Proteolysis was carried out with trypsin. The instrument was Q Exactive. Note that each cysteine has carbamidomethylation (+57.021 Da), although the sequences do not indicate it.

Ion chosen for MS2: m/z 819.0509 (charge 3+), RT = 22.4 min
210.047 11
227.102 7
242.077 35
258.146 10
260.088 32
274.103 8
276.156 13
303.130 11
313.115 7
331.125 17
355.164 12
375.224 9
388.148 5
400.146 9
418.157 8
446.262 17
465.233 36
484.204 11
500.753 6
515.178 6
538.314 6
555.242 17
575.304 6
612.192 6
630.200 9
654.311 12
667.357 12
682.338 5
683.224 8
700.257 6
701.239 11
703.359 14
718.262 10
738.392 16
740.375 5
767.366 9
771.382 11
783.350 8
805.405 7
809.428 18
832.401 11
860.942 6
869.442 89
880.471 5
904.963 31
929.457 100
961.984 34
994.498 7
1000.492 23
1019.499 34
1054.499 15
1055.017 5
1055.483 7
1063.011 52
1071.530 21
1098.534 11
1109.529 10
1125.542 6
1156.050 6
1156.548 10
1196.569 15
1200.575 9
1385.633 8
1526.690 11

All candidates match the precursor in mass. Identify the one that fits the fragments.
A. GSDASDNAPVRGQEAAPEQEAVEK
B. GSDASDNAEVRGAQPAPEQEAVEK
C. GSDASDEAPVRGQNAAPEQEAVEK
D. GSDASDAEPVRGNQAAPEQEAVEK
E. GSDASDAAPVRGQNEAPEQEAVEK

Best fit: A
Series b and y, matched ions: 25 for A, 22 for B, 20 for C, 20 for D and 19 for E.

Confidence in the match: 0.99
Interpreted peaks:
  227.102 internal PE
  242.077 b3-H2O
  258.146 y2-H2O
  260.088 b3
  274.103 internal SDA
  276.156 y2
  303.130 a4
  313.115 b4-H2O
  331.125 b4
  355.164 internal PEQ
  375.224 y3
  388.148 internal ASDN
  400.146 b5-H2O
  418.157 b5
  446.262 y4
  465.233 y8²⁺
  484.204 internal PEQE
  500.753 y9²⁺
  515.178 b6-H2O
  538.314 internal PVRGQ
  555.242 internal PEQEA
  575.304 y5
  630.200 b7-NH3
  654.311 internal PEQEAV
  667.357 internal PVRGQE
  700.257 b8-H2O
  701.239 b8-NH3
  703.359 y6
  718.262 b8
  771.382 y14²⁺
  832.401 y7
  869.442 y16²⁺
  904.963 y17²⁺
  929.457 y8
  961.984 y18²⁺
  1000.492 y9
  1019.499 y19²⁺
  1054.499 y10-NH3
  1063.011 y20²⁺
  1071.530 y10
  1098.534 y21²⁺
  1156.050 y22²⁺
  1156.548 y22²⁺+i
  1200.575 y11
  1526.690 b16